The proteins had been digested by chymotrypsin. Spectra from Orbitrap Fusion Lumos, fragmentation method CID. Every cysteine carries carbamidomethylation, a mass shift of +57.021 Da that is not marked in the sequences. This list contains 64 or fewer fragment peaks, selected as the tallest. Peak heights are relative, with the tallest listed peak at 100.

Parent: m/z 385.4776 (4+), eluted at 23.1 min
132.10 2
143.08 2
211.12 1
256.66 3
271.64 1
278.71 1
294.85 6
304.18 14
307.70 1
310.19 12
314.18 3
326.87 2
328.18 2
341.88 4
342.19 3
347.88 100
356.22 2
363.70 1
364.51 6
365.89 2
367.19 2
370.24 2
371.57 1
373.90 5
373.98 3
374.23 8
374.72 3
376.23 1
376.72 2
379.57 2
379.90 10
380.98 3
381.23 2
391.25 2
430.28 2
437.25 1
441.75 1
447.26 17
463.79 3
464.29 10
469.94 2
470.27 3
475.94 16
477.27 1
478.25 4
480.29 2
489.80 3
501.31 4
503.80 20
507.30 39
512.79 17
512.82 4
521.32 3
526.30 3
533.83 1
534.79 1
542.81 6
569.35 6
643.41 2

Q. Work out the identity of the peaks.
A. 132.10: y1, 380.98: precursor-H2O(4+), 381.23: precursor-H2O(4+) 13C, 437.25: y11(3+), 463.79: b8(2+), 469.94: b12(3+), 470.27: b12(3+) 13C, 478.25: y8(2+), 526.30: y4, 534.79: y9(2+)

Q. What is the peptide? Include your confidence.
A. TKKLIDNLSHKEL
Confidence: confident